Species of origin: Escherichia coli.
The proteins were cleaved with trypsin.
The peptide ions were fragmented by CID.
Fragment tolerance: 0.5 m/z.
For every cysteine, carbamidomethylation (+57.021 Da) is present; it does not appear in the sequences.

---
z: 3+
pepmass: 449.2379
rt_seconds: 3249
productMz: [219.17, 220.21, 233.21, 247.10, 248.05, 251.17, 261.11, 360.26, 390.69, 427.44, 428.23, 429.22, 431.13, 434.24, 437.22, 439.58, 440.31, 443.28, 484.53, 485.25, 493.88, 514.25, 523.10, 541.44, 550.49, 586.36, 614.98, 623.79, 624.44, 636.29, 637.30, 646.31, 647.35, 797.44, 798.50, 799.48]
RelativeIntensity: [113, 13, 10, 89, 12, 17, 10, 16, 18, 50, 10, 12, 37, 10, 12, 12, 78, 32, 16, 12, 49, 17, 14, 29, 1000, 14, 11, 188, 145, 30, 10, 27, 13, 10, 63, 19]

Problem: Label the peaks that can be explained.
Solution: y8 2+ (493.88); y9 2+ (550.49); y10 2+ (623.79); b2 (247.10); y9-H2O 2+ (541.44); a2 (219.17); precursor-H2O 3+ (443.28)

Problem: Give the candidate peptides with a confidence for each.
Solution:
#1 VFLEETLTEHK [high]

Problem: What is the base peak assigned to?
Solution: The signal at m/z 550.49 corresponds to y9 2+, namely the last 9 residues (LEETLTEHK), charge 2+.

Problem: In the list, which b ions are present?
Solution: b2.

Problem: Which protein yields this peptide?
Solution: Curved DNA-binding protein (cbpA, Q7AFV7), residues 126 to 136.

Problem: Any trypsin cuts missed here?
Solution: No.